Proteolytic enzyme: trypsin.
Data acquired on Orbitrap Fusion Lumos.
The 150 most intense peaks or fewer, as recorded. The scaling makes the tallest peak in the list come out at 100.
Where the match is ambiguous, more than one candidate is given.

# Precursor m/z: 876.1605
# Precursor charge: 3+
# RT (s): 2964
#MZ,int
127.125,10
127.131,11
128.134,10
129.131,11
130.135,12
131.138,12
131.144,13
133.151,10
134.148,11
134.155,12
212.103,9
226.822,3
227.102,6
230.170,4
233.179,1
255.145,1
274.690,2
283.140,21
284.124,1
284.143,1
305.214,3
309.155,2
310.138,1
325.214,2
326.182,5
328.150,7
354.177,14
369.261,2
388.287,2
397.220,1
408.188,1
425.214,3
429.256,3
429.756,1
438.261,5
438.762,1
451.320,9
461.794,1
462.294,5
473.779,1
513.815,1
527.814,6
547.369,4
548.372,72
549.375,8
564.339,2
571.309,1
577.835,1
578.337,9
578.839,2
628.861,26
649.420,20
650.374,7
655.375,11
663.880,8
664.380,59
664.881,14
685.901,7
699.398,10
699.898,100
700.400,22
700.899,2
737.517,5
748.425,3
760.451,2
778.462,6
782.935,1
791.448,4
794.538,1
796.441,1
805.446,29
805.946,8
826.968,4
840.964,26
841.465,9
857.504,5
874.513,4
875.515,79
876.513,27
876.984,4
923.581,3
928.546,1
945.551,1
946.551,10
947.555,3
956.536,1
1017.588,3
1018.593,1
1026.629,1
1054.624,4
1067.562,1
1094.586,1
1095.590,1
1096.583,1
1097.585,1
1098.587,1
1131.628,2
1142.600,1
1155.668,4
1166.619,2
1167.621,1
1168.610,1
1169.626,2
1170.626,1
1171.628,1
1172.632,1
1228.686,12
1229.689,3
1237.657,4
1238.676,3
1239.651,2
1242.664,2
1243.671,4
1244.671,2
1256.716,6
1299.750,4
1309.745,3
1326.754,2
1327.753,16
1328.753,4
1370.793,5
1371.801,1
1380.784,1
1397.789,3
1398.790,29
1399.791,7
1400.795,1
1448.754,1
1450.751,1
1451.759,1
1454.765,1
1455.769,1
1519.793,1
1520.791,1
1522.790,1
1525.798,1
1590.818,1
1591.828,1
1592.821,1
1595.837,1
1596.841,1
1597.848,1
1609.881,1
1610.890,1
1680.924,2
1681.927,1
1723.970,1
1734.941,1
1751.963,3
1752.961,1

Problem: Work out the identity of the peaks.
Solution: y1 = 451.32; y2 = 548.37; y2 2+ = 274.69; y3 = 649.42; y3 2+ = 325.21; y4 = 778.46; y5 2+ = 438.26; y6 = 946.55; y6 2+ = 473.78; y7 = 1017.59; y8 = 1131.63; y9 = 1228.69; b1 = 737.52; b1 2+ = 369.26; b2 = 794.54; b3 = 923.58; b3 2+ = 462.29; b4 = 1054.62; b4 2+ = 527.81; b5 = 1155.67; b5 2+ = 578.34; b6 = 1256.72; b6 2+ = 628.86; b7 = 1327.75; b7 2+ = 664.38; b8 = 1398.79; b8 2+ = 699.90; b9 2+ = 748.43; b10 = 1609.88; b10 2+ = 805.45; b11 = 1680.92; b11 2+ = 840.96; b12 = 1751.96; y4-H2O = 760.45; y5-H2O = 857.50; y5-H2O 2+ = 429.26; y6-H2O = 928.55; b7-H2O = 1309.75; b7-H2O 2+ = 655.38; b8-H2O = 1380.78; b10-H2O 2+ = 796.44; b12-NH3 = 1734.94; a4 = 1026.63; a7 = 1299.75; a8 = 1370.79; a12 = 1723.97; int. PN = 212.10; int. PE = 227.10; int. APN = 283.14; int. PET-H2O = 310.14; int. PET = 328.15; int. AAPN = 354.18; tag ion = 305.21; reporter = 127.13; reporter = 127.13; reporter = 128.13; reporter = 129.13; reporter = 130.14; reporter = 131.14; reporter = 131.14; reporter = 133.15; reporter = 134.15; reporter = 134.16; int. APN 13C = 284.14; y5-H2O 2+ 13C = 429.76; y5 2+ 13C = 438.76; y2 13C = 549.38; b5 2+ 13C = 578.84; b7 2+ 13C = 664.88; b8 2+ 13C = 700.40; b8 2+ 13C2 = 700.90; b10 2+ 13C = 805.95; b11 2+ 13C = 841.47; y6 13C = 947.56; y7 13C = 1018.59; y9 13C = 1229.69; b7 13C = 1328.75; a8 13C = 1371.80; b8 13C = 1399.79; b8 13C2 = 1400.80; b10 13C = 1610.89; b11 13C = 1681.93; b12 13C = 1752.96

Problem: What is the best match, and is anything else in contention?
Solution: [+304.2071]-K[+304.2071]GEMTTAAPNAAPETPK[+304.2071]
How sure: 99%
Other contenders: none found

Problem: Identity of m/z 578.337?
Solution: The identity of the m/z 578.337 peak is b5 2+: the first 5 residues (KGEMT), charge 2+.